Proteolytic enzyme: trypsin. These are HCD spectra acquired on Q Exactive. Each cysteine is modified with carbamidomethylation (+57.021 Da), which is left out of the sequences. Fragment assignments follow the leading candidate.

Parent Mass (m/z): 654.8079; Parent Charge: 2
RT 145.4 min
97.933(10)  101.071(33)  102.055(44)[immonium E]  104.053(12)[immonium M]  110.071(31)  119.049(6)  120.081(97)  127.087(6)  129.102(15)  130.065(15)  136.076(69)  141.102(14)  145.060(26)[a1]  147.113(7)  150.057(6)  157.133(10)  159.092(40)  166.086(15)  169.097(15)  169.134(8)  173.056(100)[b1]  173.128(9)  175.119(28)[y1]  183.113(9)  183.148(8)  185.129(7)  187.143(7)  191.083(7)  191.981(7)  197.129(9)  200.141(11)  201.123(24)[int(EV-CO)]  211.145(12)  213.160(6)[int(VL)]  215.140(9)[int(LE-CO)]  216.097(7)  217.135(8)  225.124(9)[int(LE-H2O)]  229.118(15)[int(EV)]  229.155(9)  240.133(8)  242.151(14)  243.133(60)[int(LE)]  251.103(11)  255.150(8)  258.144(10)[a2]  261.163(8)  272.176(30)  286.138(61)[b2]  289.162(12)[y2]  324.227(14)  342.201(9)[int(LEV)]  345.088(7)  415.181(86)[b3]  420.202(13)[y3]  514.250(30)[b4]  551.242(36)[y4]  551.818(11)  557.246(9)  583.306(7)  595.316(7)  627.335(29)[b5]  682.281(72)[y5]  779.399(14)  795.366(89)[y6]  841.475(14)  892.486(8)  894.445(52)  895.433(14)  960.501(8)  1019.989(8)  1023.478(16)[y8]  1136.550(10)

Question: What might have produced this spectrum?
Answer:
1. (+43.01)-ELEVLMMMNR, 0.90

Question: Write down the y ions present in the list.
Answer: y1, y2, y3, y4, y5, y6 and y8.

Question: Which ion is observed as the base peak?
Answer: The identity of the m/z 173.056 peak is b1: the first residue (E), charge 1+.

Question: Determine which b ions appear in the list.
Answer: b1, b2, b3, b4 and b5.